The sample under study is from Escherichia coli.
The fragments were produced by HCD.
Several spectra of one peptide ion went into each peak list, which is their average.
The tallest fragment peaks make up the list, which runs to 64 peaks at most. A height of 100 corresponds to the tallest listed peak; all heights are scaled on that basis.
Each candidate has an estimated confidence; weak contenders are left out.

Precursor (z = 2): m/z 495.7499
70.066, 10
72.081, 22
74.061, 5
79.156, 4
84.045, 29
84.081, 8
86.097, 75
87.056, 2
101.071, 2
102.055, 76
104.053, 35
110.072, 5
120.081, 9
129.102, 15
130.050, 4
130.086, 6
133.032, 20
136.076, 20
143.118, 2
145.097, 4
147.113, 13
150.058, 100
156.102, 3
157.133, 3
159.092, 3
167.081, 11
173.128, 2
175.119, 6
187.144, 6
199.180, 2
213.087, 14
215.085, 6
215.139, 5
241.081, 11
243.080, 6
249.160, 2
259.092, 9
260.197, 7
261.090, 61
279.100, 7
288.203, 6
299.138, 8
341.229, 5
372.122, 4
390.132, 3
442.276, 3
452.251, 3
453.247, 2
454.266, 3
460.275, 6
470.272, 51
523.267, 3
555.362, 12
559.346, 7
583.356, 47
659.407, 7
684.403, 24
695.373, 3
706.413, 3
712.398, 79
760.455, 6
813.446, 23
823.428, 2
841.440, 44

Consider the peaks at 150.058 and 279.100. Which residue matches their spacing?
Subtraction gives 129.042, which matches the residue mass of glutamate (E) (129.043).

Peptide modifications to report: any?
None to report.

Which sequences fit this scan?
RALEIEEM
How sure: 0.99

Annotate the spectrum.
mz,ion
84.045,imm(E-H2O)
86.097,imm(L/I)
102.055,imm(E)
104.053,imm(M)
150.058,y1
241.081,internal EE-H2O
259.092,internal EE
261.090,y2-H2O
279.100,y2
341.229,b3
390.132,y3-H2O
442.276,a4
453.247,b4-NH3
470.272,b4
555.362,a5
583.356,b5
684.403,a6
695.373,b6-NH3
712.398,b6
813.446,a7
823.428,b7-H2O
841.440,b7

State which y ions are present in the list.
y1 and y2.

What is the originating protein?
DNA-directed RNA polymerase subunit beta (rpoB, P0A8V2), residues 944 to 951.

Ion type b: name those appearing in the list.
b3, b4, b5, b6 and b7.